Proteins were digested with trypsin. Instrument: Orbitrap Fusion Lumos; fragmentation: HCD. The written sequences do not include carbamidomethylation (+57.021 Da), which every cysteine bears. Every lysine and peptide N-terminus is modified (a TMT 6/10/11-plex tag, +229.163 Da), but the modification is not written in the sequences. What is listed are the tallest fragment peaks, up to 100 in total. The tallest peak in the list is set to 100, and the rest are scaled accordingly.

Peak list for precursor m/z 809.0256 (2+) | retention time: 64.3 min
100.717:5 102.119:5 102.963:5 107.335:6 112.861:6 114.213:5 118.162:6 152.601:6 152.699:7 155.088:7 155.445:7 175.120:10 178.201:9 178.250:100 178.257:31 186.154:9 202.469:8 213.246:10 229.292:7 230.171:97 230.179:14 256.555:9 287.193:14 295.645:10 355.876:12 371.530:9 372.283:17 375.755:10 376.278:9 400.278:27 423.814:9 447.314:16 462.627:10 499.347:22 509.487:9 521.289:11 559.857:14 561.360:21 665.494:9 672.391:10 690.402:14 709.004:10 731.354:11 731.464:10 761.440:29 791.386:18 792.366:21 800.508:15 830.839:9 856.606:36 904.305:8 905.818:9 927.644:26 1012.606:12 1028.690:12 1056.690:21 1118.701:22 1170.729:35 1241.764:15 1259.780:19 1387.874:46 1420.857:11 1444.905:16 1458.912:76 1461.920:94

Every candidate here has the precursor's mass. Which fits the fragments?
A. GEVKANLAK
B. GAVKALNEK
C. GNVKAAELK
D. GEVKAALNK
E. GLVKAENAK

Candidate E: GLVKAENAK. Matches among the b and y ions: 5 for A, 3 for B, 3 for C, 3 for D and 15 for E.

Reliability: very high
Marked peaks: whole tag (230.171); b4 (856.606); b7 (1170.729); y5 (761.440); b2 (400.278); b5 (927.644); b3 (499.347); y6 (1118.701); y3 (561.360); b6 (1056.690); a2 (372.283); y2 (447.314); p-NH3^2 (800.508); b8 (1241.764); y6^2 (559.857); b1 (287.193); y4 (690.402); a6 (1028.690); y4-H2O (672.391); y1 (376.278)